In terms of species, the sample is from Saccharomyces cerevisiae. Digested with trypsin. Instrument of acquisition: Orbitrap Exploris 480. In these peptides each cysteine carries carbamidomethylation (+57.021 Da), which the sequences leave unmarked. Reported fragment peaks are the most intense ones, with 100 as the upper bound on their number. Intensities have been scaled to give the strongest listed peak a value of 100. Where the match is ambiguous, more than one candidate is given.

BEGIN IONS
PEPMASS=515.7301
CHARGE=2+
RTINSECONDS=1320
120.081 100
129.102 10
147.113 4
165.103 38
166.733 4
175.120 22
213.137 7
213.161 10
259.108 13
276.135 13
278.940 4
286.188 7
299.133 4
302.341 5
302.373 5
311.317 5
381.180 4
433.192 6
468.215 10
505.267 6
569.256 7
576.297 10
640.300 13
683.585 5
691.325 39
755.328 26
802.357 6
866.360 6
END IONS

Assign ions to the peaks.
147.113 is y1 | 381.180 is y3 | 468.215 is y4 | 569.256 is y5 | 640.300 is y6 | 755.328 is y7 | 276.135 is b2 | 129.102 is y1-H2O | 505.267 is y5-CH4SO | 576.297 is y6-CH4SO | 691.325 is y7-CH4SO | 866.360 is y8-NH3 | 433.192 is y8-H2O^2 | 259.108 is b2-NH3 | 120.081 is imm(F)

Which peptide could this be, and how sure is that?
FQDATSM(+15.99)SK
How sure: 0.99